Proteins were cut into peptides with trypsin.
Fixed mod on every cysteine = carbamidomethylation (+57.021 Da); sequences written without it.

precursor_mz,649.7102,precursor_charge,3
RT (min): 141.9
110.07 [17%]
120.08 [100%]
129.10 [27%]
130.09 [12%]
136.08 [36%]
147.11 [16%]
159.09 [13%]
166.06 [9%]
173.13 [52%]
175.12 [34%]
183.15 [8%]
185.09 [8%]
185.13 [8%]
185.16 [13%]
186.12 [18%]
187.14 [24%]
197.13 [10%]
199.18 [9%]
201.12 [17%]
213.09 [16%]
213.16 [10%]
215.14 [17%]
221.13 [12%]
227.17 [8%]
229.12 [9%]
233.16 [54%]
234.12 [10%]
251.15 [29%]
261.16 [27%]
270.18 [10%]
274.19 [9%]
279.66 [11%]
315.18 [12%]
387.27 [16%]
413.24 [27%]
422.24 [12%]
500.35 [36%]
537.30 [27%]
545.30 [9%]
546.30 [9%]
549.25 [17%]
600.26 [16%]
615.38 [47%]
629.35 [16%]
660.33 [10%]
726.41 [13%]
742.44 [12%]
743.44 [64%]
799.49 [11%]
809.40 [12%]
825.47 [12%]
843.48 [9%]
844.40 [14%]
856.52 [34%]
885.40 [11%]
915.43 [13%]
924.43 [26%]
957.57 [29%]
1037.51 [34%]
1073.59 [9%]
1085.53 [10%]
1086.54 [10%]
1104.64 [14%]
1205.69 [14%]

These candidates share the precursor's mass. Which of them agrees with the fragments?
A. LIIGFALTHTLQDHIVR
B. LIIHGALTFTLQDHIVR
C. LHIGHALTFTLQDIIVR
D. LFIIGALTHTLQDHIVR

Which one? C, LHIGHALTFTLQDIIVR. b and y ions that find a matching peak: 5 for A, 4 for B, 18 for C and 5 for D.

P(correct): 99%
Ions assigned:
  120.08 imm(F)
  743.44 y_6
  615.38 y_5
  500.35 y_4
  175.12 y_1
  856.52 y_7
  957.57 y_8
  251.15 b_2
  537.30 b_10-H2O 2+
  413.24 b_8-H2O 2+
  187.14 int LT-CO
  201.12 int DI-CO
  215.14 int LT
  110.07 imm(H)
  387.27 y_3
  629.35 b_6
  1104.64 y_9
  1205.69 y_10
  726.41 y_6-NH3
  185.16 int IV-CO
  422.24 b_8 2+
  742.44 b_7
  825.47 b_8-H2O
  315.18 b_6 2+
  279.66 b_5 2+
  213.16 int IV
  197.13 int LT-H2O
  1073.59 b_10-H2O
  274.19 y_2
  546.30 b_10 2+
  229.12 int DI
  199.18 int II-CO
  843.48 b_8
  185.13 int AL
  227.17 int II